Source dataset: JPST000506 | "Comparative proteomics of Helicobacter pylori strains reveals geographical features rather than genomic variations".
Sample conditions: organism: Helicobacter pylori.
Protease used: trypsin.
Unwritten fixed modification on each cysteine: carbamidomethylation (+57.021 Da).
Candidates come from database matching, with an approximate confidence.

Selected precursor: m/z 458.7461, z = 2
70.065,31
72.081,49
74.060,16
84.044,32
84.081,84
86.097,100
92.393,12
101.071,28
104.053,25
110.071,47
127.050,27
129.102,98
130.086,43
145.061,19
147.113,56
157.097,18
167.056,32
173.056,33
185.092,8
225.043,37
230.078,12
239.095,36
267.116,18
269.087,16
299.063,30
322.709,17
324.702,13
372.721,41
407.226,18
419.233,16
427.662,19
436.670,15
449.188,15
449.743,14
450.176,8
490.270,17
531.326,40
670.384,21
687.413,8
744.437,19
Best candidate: GDGGVLRDK [0.98]
Modifications: none | Chemical formula: C37H65N13O14 | Monoisotopic mass: 915.4774 Da | Error: +0.3 ppm | Bonds covered: 4 of 8 | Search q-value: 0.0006 | From protein: Fumarate reductase flavoprotein subunit (frdA, O06913) | Location: 274-282 | Observed mass: 915.478 Da | Residues the ladder does not order: G1-D2, G4-V5, L6-D8
What each peak is:
70.065,31 "n/a"
72.081,49 "immonium V"
74.060,16 "n/a"
84.044,32 "n/a"
84.081,84 "immonium K-17"
86.097,100 "immonium L/I"
92.393,12 "n/a"
101.071,28 "n/a"
104.053,25 "n/a"
110.071,47 "n/a"
127.050,27 "n/a"
129.102,98 "y1-18"
130.086,43 "y1-17"
145.061,19 "a2"
147.113,56 "y1"
157.097,18 "n/a"
167.056,32 "n/a"
173.056,33 "b2"
185.092,8 "n/a"
225.043,37 "n/a"
230.078,12 "b3"
239.095,36 "n/a"
267.116,18 "n/a"
269.087,16 "b4-18"
299.063,30 "n/a"
322.709,17 "n/a"
324.702,13 "n/a"
372.721,41 "y7^2"
407.226,18 "n/a"
419.233,16 "n/a"
427.662,19 "n/a"
436.670,15 "n/a"
449.188,15 "n/a"
449.743,14 "precursor-18^2"
450.176,8 "n/a"
490.270,17 "n/a"
531.326,40 "y4"
670.384,21 "y6-17"
687.413,8 "y6"
744.437,19 "y7"